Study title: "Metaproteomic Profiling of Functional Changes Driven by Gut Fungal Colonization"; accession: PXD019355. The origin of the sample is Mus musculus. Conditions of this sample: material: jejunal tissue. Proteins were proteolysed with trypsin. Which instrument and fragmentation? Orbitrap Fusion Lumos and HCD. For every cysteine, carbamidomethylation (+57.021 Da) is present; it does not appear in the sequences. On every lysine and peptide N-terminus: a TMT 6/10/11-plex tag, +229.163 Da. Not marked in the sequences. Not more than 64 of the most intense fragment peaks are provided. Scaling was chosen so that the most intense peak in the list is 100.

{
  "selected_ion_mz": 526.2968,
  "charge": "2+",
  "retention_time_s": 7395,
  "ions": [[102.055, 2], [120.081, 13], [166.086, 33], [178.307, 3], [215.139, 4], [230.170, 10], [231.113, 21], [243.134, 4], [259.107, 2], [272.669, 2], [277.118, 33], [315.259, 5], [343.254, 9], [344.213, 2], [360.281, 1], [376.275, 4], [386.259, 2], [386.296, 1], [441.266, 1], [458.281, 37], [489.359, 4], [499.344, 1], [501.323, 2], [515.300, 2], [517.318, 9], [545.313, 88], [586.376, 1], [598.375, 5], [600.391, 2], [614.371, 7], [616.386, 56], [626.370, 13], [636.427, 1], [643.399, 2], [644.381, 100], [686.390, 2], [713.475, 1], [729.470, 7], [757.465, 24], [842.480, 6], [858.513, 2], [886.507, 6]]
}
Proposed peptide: LDSVIEF (prob. 0.99)
Modifications: only the fixed ones
Elemental formula: C46[13C]4H79N8[15N]O15
Theoretical neutral mass: 1050.5800 Da
Error: -0.9 ppm
Explained intensity: 86%
Cleavages seen: 6 of 6
Protein match: Adenylate kinase 2, mitochondrial (Ak2, Q9WTP6)
Protein's organism: Mus musculus
Assignments:
* 102.06 = Imm-E
* 120.08 = Imm-F
* 166.09 = y1+
* 215.14 = internal IE-CO
* 230.17 = cleaved tag
* 243.13 = internal IE
* 277.12 = y2-H2O+
* 315.26 = a1+
* 343.25 = b1+
* 458.28 = b2+
* 517.32 = a3+
* 545.31 = b3+
* 616.39 = a4+
* 626.37 = b4-H2O+
* 644.38 = b4+
* 729.47 = a5+
* 757.47 = b5+
* 858.51 = a6+
* 886.51 = b6+